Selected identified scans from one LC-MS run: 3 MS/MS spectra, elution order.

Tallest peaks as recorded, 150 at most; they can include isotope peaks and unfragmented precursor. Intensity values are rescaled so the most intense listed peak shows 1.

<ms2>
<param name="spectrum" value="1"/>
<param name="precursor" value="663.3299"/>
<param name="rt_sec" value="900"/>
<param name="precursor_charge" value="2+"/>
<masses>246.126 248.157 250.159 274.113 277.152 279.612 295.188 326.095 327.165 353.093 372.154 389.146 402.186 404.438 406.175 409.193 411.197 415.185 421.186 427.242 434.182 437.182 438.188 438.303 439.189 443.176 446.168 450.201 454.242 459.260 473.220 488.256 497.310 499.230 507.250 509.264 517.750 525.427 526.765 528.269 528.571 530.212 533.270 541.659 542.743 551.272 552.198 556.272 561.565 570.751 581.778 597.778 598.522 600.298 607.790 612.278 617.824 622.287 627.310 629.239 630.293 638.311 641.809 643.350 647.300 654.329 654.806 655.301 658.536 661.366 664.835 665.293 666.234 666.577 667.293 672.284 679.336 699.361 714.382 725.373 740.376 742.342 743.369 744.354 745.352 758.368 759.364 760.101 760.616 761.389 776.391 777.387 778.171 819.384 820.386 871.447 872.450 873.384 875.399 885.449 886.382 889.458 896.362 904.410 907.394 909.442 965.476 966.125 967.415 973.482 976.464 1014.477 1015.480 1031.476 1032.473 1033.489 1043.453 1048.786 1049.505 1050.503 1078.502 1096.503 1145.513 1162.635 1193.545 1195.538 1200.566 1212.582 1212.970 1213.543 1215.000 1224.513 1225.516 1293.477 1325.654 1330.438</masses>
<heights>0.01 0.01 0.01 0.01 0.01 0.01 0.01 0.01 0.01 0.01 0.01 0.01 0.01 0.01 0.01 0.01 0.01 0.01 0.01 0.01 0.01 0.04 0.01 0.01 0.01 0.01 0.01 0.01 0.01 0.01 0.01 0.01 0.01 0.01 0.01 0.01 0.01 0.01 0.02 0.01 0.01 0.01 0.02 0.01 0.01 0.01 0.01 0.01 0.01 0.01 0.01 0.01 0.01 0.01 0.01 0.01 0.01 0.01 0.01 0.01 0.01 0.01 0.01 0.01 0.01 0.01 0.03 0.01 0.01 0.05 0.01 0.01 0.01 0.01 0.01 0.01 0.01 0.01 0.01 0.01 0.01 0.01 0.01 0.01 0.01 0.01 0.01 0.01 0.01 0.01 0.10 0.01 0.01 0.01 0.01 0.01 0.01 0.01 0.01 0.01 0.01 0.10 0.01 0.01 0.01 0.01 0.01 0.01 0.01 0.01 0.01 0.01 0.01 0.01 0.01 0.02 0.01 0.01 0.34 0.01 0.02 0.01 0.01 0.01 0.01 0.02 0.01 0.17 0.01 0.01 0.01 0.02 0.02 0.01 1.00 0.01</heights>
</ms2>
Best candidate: LYC[+57.0215]IDKNGNTK [99%]
Assigned peaks: y2+ = 248.157, b2+ = 277.152, a3+ = 409.193, b3+ = 437.182, b3+ isotope = 438.188, b3+ 2nd isotope = 439.189, y5+ = 533.270, y10-H2O++ = 597.778, y6-H2O+ = 643.350, prec-H2O++ = 654.329, prec-NH3++ = 654.806, y6+ = 661.366, b5+ = 665.293, y7-H2O+ = 758.368, y7-NH3+ = 759.364, y7+ = 776.391, y8-H2O+ = 871.447, y8-H2O+ isotope = 872.450, y8+ = 889.458, y9-H2O+ = 1031.476, y9-NH3+ = 1032.473, y9+ = 1049.505, a9+ = 1050.503, b9+ = 1078.502, y10-NH3+ = 1195.538, y10+ = 1212.582, prec+ = 1325.654

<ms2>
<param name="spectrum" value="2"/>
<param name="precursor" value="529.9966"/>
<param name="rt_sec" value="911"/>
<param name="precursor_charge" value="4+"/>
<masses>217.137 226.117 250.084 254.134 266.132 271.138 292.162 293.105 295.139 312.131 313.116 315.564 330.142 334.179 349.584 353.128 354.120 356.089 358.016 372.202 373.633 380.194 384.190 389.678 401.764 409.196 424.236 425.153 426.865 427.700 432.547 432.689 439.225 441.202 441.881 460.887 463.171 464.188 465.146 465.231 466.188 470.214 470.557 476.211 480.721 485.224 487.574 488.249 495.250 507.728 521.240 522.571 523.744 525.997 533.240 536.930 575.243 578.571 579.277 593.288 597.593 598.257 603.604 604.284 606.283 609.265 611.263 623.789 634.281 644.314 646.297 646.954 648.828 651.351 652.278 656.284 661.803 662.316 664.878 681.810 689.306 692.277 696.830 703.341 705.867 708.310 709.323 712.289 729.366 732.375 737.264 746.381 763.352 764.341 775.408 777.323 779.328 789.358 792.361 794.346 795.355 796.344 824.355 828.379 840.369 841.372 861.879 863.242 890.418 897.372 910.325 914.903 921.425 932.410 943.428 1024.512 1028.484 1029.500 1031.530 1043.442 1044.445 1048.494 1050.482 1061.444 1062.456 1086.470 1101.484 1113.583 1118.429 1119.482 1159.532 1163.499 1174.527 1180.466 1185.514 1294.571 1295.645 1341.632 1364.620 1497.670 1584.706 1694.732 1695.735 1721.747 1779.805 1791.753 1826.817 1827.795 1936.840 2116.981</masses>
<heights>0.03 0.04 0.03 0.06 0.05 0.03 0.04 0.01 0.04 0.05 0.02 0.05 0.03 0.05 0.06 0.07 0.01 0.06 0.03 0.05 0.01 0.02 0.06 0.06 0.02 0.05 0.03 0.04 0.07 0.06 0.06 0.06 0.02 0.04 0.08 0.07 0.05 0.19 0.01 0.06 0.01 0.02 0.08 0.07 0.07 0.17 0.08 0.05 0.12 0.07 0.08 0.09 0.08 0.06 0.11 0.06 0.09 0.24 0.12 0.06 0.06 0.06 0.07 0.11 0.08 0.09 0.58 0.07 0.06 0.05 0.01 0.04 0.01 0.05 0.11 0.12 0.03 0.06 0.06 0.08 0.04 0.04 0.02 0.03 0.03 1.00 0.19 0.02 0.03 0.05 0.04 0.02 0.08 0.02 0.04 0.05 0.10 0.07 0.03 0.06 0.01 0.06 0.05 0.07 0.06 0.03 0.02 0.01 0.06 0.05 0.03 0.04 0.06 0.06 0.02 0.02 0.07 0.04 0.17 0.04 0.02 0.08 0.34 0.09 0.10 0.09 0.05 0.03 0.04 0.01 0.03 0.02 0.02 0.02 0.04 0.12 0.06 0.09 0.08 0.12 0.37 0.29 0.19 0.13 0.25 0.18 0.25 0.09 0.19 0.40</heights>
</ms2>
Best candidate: YKNQSGQHLEHSPFC[+57.0215]ER [90%]
Assigned peaks: b2+ = 292.162, internal NQS-H2O = 312.131, internal NQS = 330.142, internal HLE = 380.194, y3+ = 464.188, b12+++ = 470.557, b10++ = 593.288, b5-NH3+ = 604.284, y15+++ = 609.265, y4+ = 611.263, b11++ = 661.803, b12-NH3++ = 696.830, y5+ = 708.310, y6-H2O+ = 777.323, b7-NH3+ = 789.358, y13++ = 792.361, y7+ = 932.410, b8+ = 943.428, y8-H2O+ = 1043.442, y8-H2O+ isotope = 1044.445, y8+ = 1061.444, y8+ isotope = 1062.456, y9+ = 1174.527, y10-NH3+ = 1294.571, y14-NH3+ = 1694.732, y14-NH3+ isotope = 1695.735, y16-NH3+ = 1936.840

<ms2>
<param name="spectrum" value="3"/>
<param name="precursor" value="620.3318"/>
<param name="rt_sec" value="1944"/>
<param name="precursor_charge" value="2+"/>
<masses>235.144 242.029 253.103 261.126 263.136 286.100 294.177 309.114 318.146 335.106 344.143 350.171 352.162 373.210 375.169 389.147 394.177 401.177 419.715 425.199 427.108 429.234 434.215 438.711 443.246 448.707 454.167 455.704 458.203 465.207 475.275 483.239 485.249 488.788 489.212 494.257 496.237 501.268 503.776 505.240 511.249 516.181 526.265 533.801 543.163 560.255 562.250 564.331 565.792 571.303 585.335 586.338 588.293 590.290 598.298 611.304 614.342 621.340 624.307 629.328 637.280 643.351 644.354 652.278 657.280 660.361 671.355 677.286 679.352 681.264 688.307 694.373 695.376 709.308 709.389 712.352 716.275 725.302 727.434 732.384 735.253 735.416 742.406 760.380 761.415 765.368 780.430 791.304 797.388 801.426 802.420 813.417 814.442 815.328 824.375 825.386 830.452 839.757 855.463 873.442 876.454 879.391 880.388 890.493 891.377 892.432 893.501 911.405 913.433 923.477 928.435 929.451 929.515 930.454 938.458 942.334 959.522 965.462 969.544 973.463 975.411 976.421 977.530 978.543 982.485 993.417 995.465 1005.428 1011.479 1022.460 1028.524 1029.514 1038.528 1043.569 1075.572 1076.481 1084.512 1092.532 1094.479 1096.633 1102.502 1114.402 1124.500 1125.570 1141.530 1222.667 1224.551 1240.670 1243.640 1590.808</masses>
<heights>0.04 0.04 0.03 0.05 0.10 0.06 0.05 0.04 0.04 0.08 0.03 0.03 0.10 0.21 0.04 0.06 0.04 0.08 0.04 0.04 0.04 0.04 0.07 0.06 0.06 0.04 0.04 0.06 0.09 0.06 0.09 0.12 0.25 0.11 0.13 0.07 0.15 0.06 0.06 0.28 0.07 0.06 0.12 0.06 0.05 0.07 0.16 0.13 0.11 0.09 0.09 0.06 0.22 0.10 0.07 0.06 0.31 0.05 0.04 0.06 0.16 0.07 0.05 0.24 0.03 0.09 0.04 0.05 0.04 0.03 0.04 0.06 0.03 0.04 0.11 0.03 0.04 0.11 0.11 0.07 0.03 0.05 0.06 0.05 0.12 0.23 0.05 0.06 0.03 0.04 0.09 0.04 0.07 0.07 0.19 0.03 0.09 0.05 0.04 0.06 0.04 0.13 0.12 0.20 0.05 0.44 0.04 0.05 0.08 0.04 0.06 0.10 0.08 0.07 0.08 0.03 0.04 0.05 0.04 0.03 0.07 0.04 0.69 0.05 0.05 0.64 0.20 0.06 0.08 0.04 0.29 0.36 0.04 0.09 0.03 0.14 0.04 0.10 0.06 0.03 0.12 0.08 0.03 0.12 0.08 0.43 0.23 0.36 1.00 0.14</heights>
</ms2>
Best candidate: VYSYILQPEK [90%]
Assigned peaks: a2+ = 235.144, b2+ = 263.136, b3+ = 350.171, y3+ = 373.210, y4+ = 501.268, y5+ = 614.342, y6+ = 727.434, y7+ = 890.493, y8-H2O+ = 959.522, y8+ = 977.530

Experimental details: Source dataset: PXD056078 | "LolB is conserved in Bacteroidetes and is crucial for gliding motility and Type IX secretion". Sample organism: Flavobacterium johnsoniae. Digestion of the proteins employed trypsin. Acquisition instrument: timsTOF Pro.